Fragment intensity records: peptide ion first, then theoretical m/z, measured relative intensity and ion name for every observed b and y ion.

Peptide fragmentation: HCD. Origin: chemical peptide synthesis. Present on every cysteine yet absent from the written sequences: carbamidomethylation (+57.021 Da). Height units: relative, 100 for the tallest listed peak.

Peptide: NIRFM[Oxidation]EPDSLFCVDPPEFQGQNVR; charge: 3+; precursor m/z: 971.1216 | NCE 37
<pre>
175.119(16%) "y1"
228.134(4%) "b2"
274.187(4%) "y2"
384.235(6%) "b3"
388.230(4%) "y3"
510.234(4%) "b8^2"
516.289(3%) "y4"
531.304(2%) "b4"
537.770(12%) "y9^2"
553.750(5%) "b9^2"
573.310(16%) "y5"
586.296(41%) "y10^2"
678.339(5%) "b5"
701.369(12%) "y6"
807.382(17%) "b6"
848.437(25%) "y7"
977.480(14%) "y8"
1019.461(10%) "b8"
1074.533(34%) "y9"
1106.494(13%) "b9"
1171.585(100%) "y10"
1219.578(10%) "b10"
1286.612(7%) "y11"
1366.646(4%) "b11"
</pre>

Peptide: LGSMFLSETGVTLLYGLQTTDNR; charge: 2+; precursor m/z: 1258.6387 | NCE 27
<pre>
175.119(10%) "y1"
258.145(3%) "b3"
289.162(31%) "y2"
389.185(3%) "b4"
404.189(12%) "y3"
505.237(17%) "y4"
536.254(20%) "b5"
606.284(34%) "y5"
649.338(13%) "b6"
734.343(41%) "y6"
736.370(5%) "b7"
847.427(22%) "y7"
865.412(7%) "b8"
904.448(99%) "y8"
966.460(10%) "b9"
1023.482(9%) "b10"
1067.512(100%) "y9"
1122.550(22%) "b11"
1180.596(65%) "y10"
1223.598(9%) "b12"
1293.680(26%) "y11"
1336.682(4%) "b13"
1394.727(79%) "y12"
1449.766(4%) "b14"
1493.796(14%) "y13"
1550.817(32%) "y14"
1651.865(24%) "y15"
1780.908(4%) "y16"
1981.024(3%) "y18"
</pre>

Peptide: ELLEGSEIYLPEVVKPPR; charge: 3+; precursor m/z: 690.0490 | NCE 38
<pre>
175.119(18%) "y1"
243.134(51%) "b2"
249.163(14%) "y4^2"
272.172(2%) "y2"
348.232(2%) "y6^2"
356.218(5%) "b3"
369.224(31%) "y3"
461.279(27%) "y8^2"
497.319(11%) "y4"
517.821(8%) "y9^2"
596.388(9%) "y5"
599.353(3%) "y10^2"
695.456(13%) "y6"
824.499(7%) "y7"
913.507(3%) "y16^2"
921.552(100%) "y8"
1034.636(19%) "y9"
1197.699(22%) "y10"
1310.783(4%) "y11"
</pre>

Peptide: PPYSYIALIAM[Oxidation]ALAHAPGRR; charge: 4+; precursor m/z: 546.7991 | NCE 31
<pre>
175.119(6%) "y1"
358.176(5%) "b3"
365.866(3%) "y10^3"
382.717(7%) "y7^2"
389.545(11%) "y11^3"
427.240(13%) "y12^3"
439.259(12%) "y8^2"
445.208(2%) "b4"
464.935(3%) "y13^3"
474.778(29%) "y9^2"
485.294(3%) "y4"
548.296(40%) "y10^2"
583.814(100%) "y11^2"
608.271(18%) "b5"
640.356(51%) "y12^2"
696.379(2%) "y19^3"
696.898(18%) "y13^2"
721.356(19%) "b6"
732.417(16%) "y14^2"
792.393(51%) "b7"
905.477(46%) "b8"
1018.561(5%) "b9"
</pre>

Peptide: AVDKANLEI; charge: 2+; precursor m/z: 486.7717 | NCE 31
<pre>
132.102(100%) "y1"
171.113(43%) "b2"
261.145(5%) "y2"
286.140(5%) "b3"
300.161(4%) "b6^2"
356.703(2%) "b7^2"
374.229(2%) "y3"
414.235(8%) "b4"
485.272(16%) "b5"
599.315(84%) "b6"
687.404(6%) "y6"
712.399(76%) "b7"
802.430(43%) "y7"
841.441(23%) "b8"
901.499(2%) "y8"
</pre>

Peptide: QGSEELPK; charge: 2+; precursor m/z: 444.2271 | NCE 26
<pre>
147.113(13%) "y1"
186.087(3%) "b2"
244.166(100%) "y2"
351.687(6%) "y6^2"
357.250(23%) "y3"
486.292(16%) "y4"
615.335(6%) "y5"
702.367(9%) "y6"
741.341(1%) "b7"
759.388(8%) "y7"
</pre>

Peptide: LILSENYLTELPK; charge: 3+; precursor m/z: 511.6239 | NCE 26
<pre>
227.175(100%) "b2"
244.166(60%) "y2"
340.259(10%) "b3"
357.250(20%) "y3"
486.292(7%) "y4"
587.340(25%) "y5"
670.377(12%) "b6"
700.424(25%) "y6"
863.487(9%) "y7"
977.530(8%) "y8"
1106.573(6%) "y9"
1176.615(8%) "b10"
1193.605(8%) "y10"
</pre>

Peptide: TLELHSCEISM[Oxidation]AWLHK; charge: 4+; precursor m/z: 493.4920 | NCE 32
<pre>
147.113(50%) "y1"
195.117(4%) "y4^3"
215.139(100%) "b2"
284.172(84%) "y2"
292.171(4%) "y4^2"
297.666(4%) "b5^2"
327.690(13%) "y5^2"
344.182(7%) "b3"
397.256(47%) "y3"
401.207(15%) "y6^2"
421.197(23%) "b7^2"
444.723(40%) "y7^2"
459.881(3%) "y11^3"
485.719(6%) "b8^2"
501.266(6%) "y8^2"
505.567(26%) "y12^3"
542.261(5%) "b9^2"
543.262(7%) "y13^3"
583.335(63%) "y4"
586.276(17%) "y14^3"
623.971(13%) "y15^3"
654.372(82%) "y5"
689.318(16%) "y11^2"
694.813(4%) "b12^2"
757.848(18%) "y12^2"
801.408(28%) "y6"
841.387(12%) "b7"
888.440(78%) "y7"
970.430(10%) "b8"
1001.524(4%) "y8"
</pre>

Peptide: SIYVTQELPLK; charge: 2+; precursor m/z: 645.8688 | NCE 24
<pre>
147.113(41%) "y1"
201.123(100%) "b2"
260.197(15%) "y2"
357.250(41%) "y3"
364.187(58%) "b3"
414.745(11%) "y7^2"
463.255(23%) "b4"
470.334(10%) "y4"
545.811(56%) "y9^2"
727.435(11%) "y6"
828.483(81%) "y7"
927.551(36%) "y8"
1090.614(59%) "y9"
</pre>

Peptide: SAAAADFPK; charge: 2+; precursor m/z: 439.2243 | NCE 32
<pre>
147.113(8%) "y1"
159.076(95%) "b2"
230.114(28%) "b3"
244.166(100%) "y2"
301.151(3%) "b4"
324.671(2%) "y6^2"
391.234(30%) "y3"
506.261(14%) "y4"
577.298(46%) "y5"
648.335(56%) "y6"
719.372(73%) "y7"
790.409(5%) "y8"
</pre>

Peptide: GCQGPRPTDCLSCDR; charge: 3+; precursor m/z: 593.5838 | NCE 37
<pre>
175.119(43%) "y1"
218.059(22%) "b2"
290.146(6%) "y2"
450.177(8%) "y3"
537.209(54%) "y4"
562.229(3%) "y9^2"
640.280(2%) "y10^2"
650.293(15%) "y5"
656.293(2%) "b6"
688.806(33%) "y11^2"
717.317(100%) "y12^2"
781.346(59%) "y13^2"
810.323(31%) "y6"
925.350(8%) "y7"
969.421(7%) "b9"
1123.451(28%) "y9"
</pre>

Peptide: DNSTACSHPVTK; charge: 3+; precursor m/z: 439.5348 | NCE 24
<pre>
147.113(17%) "y1"
230.077(35%) "b2"
248.160(13%) "y2"
414.705(34%) "y7^2"
444.282(45%) "y4"
450.224(79%) "y8^2"
500.748(36%) "y9^2"
544.264(100%) "y10^2"
601.285(12%) "y11^2"
668.373(16%) "y6"
828.403(14%) "y7"
</pre>

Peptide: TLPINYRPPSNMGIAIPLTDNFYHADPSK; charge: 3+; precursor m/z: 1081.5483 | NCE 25
<pre>
147.113(4%) "y1"
215.139(15%) "b2"
234.145(4%) "y2"
312.192(6%) "b3"
331.198(32%) "y3"
446.225(4%) "y4"
517.262(6%) "y5"
647.789(4%) "y11^2"
654.321(11%) "y6"
692.856(9%) "b12^2"
704.331(4%) "y12^2"
721.366(15%) "b13^2"
752.857(66%) "y13^2"
777.909(12%) "b14^2"
809.399(9%) "y14^2"
813.427(24%) "b15^2"
817.384(4%) "y7"
844.918(4%) "y15^2"
858.483(11%) "b7"
869.969(6%) "b16^2"
901.460(4%) "y16^2"
1078.495(9%) "y9"
1253.664(6%) "b11"
1294.570(11%) "y11"
1363.692(4%) "b24^2"
1384.704(3%) "b12"
1441.726(5%) "b13"
1504.707(100%) "y13"
1514.753(7%) "y27^2"
1625.847(4%) "b15"
1688.828(5%) "y15"
1738.931(15%) "b16"
</pre>

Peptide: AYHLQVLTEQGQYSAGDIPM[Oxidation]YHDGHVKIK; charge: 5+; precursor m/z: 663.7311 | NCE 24
<pre>
147.113(3%) "y1"
260.197(4%) "y2"
356.692(5%) "b6^2"
372.167(4%) "b3"
388.292(3%) "y3"
413.235(9%) "b7^2"
447.564(19%) "y11^3"
463.758(9%) "b8^2"
485.251(5%) "b4"
485.259(5%) "y12^3"
528.280(10%) "b9^2"
542.608(8%) "y14^3"
548.799(8%) "y9^2"
566.287(7%) "y15^3"
592.309(8%) "b10^2"
595.298(9%) "y16^3"
613.309(17%) "b5"
620.820(10%) "b11^2"
649.652(13%) "y17^3"
670.843(100%) "y11^2"
684.849(12%) "b12^2"
711.346(4%) "y19^3"
712.378(36%) "b6"
727.385(14%) "y12^2"
754.032(8%) "y20^3"
766.381(17%) "b13^2"
784.898(10%) "y13^2"
813.409(60%) "y14^2"
825.462(20%) "b7"
830.729(9%) "y22^3"
848.927(40%) "y15^2"
892.443(23%) "y16^2"
926.509(6%) "b8"
973.975(13%) "y17^2"
1055.552(5%) "b9"
1066.515(4%) "y19^2"
1340.678(3%) "y11"
</pre>